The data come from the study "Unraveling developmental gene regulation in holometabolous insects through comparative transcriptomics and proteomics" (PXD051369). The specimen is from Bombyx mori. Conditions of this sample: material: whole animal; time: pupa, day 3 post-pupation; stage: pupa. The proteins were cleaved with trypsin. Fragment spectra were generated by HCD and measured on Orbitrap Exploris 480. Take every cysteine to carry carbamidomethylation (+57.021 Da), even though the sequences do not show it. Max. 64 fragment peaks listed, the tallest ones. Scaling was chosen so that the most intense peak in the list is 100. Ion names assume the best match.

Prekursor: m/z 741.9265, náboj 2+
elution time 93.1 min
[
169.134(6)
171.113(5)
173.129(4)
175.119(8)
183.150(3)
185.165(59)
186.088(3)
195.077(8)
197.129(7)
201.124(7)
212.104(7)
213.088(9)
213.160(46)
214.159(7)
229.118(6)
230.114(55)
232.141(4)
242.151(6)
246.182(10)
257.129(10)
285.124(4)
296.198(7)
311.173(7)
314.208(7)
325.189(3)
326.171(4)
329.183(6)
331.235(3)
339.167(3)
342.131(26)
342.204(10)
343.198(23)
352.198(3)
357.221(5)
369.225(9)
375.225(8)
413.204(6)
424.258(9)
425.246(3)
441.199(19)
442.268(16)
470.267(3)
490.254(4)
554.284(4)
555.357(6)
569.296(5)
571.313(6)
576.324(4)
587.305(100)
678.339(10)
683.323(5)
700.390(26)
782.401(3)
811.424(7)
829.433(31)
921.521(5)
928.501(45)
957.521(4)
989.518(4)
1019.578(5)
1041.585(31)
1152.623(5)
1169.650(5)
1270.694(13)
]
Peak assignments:
246.182,y2
375.225,y3
490.254,y4
587.305,y5
700.390,y6
829.433,y7
928.501,y8
1041.585,y9
1169.650,y10
1270.694,y11
213.160,b2
314.208,b3
442.268,b4
555.357,b5
569.296,y5-H2O
811.424,y7-H2O
1152.623,y10-NH3
576.324,y10-H2O 2+
296.198,b3-H2O
424.258,b4-H2O
185.165,a2
173.129,internal VT-CO
201.124,internal VT
212.104,internal TQ-H2O
213.088,internal PD
229.118,internal VE
230.114,internal TQ
242.151,internal QL
311.173,internal VTQ-H2O
325.189,internal TQL-H2O
326.171,internal IPD
329.183,internal VTQ
342.131,internal PDE
342.204,internal LVE
343.198,internal TQL
441.199,internal PDEV
Ranking:
  IVTQLVEIPDEVK (high, 99%)
Calculated monoisotopic mass: 1481.8341 Da; Mass error: +2.9 ppm